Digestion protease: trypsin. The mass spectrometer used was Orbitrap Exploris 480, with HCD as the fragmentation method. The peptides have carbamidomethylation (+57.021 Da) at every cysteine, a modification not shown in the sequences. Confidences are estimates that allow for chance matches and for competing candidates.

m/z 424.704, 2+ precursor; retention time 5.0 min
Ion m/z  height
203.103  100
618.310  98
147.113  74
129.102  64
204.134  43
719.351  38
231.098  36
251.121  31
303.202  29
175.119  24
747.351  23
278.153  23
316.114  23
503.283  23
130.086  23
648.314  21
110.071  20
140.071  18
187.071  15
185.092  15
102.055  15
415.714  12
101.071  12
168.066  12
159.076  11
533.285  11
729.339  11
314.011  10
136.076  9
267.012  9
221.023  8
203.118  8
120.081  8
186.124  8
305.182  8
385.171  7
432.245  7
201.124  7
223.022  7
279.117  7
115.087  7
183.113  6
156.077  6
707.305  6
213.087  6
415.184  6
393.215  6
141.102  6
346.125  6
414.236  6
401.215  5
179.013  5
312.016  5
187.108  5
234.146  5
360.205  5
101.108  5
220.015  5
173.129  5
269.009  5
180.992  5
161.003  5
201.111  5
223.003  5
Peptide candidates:
1. TEDAEVGK - 99%
Modifications: none | Molecular formula: C34H57N9O16 | Explained intensity: 60% | Cleavages seen: 7 of 7 | From protein: Small ribosomal subunit protein uS8 (rpsH, A0A2A2UIA6) | Organism: Streptomyces albidoflavus
Fragment matches: {"147.113": "y1", "204.134": "y2", "303.202": "y3", "432.245": "y4", "503.283": "y5", "618.310": "y6", "747.351": "y7", "231.098": "b2", "346.125": "b3", "129.102": "y1-H2O", "130.086": "y1-NH3", "186.124": "y2-H2O", "187.108": "y2-NH3", "414.236": "y4-H2O", "729.339": "y7-H2O", "213.087": "b2-H2O", "203.103": "a2", "159.076": "internal DA-CO", "187.071": "internal DA", "316.114": "internal EDA", "415.184": "internal DAEV", "101.108": "immonium K", "102.055": "immonium E"}